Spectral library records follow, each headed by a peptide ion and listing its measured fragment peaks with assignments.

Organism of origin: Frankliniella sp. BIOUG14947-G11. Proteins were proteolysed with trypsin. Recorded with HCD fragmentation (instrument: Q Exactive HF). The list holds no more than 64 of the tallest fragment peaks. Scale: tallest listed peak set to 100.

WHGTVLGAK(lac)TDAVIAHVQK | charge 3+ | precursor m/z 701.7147
(110.071;13) immonium H
(120.081;7)
(129.102;17) y1-H2O
(130.086;8) y1-NH3
(136.076;15)
(147.113;11) y1
(156.102;100)
(159.092;11) immonium W
(173.128;22)
(185.092;9)
(240.133;6)
(258.145;9) y2-NH3
(275.171;7) y2
(288.119;6) int(TDA)
(301.003;12)
(307.119;12)
(312.156;9)
(324.144;39) b2
(330.166;6)
(374.239;8) y3
(397.750;6) y7²⁺
(433.265;8) y8²⁺
(511.298;22) y4
(532.261;6)
(541.303;9) y10²⁺
(562.300;6) b10²⁺
(581.281;12) b5
(582.335;34) y5
(619.809;10) b11²⁺
(639.688;9) y18³⁺
(646.324;8) b12-H2O²⁺
(655.327;11) b12²⁺
(673.832;8)
(690.037;7)
(694.362;16) b6
(695.419;43) y6
(695.714;7) precursor-H2O³⁺
(696.041;14) precursor-NH3³⁺
(705.389;8) y13²⁺
(751.385;9) b7
(773.888;8)
(794.494;18) y7
(797.487;28)
(798.490;63)
(807.433;7)
(822.424;31) b8
(829.925;9)
(839.451;36)
(865.527;22) y8
(868.525;9)
(869.527;25)
(870.532;29)
(882.476;7)
(886.967;8)
(890.499;19) y17²⁺
(951.487;8)
(980.550;30) y9
(1022.537;10) b9
(1070.642;13)
(1081.598;43) y10
(1199.683;8)
(1281.710;8) y11
(1309.652;8) b12
(1409.768;7) y13
P(correct): 90%